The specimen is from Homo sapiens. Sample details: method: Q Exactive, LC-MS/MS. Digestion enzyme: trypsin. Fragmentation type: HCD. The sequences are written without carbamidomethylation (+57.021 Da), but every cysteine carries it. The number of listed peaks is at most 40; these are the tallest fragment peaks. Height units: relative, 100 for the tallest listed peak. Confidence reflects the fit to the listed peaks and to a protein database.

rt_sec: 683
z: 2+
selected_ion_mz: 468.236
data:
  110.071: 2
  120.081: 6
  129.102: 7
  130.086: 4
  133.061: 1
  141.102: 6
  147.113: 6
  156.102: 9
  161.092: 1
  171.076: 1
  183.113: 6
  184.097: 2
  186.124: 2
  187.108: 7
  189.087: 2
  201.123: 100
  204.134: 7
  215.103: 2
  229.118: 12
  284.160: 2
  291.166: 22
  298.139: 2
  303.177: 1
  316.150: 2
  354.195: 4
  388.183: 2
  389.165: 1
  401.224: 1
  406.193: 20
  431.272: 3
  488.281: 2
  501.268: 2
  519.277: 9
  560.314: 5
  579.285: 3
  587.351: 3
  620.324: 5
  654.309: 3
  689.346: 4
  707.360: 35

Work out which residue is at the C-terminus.
K, that is, lysine.

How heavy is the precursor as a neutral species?
The value is 934.457 Da, the product of (m/z − 1.00728) and 2.

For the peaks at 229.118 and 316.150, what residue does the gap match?
gap=87.032; residue=serine (S); residue mass=87.032

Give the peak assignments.
201.123: a2, 707.360: y7, 291.166: y3, 406.193: y4, 229.118: b2, 519.277: y5, 129.102: y1-H2O, 187.108: y2-NH3, 204.134: y2, 147.113: y1, 620.324: y6, 689.346: y7-H2O, 130.086: y1-NH3, 189.087: int ST, 388.183: y4-H2O, 186.124: y2-H2O, 501.268: y5-H2O, 316.150: b3, 298.139: b3-H2O, 171.076: int ST-H2O, 161.092: int ST-CO, 389.165: y4-NH3

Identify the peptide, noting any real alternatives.
DISTLN(+0.98)SGK (near certain, 99%)

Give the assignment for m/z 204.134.
What appears at m/z 204.134 is y2, namely the last 2 residues (GK), charge 1+.

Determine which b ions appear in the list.
b2 and b3.

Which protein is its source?
Dolichyl-diphosphooligosaccharide--protein glycosyltransferase subunit 1 (RPN1, P04843), residues 508 to 516.

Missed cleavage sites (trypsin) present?
No site was missed.